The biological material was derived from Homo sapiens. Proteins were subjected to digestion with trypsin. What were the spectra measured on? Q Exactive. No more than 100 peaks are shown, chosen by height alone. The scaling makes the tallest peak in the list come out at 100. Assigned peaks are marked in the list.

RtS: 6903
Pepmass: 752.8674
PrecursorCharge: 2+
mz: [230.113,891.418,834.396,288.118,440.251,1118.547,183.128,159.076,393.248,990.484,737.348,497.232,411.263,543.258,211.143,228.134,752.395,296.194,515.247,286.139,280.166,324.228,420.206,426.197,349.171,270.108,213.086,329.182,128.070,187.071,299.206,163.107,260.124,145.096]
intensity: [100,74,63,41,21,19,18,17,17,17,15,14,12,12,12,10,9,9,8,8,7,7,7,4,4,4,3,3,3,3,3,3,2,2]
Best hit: no reliable match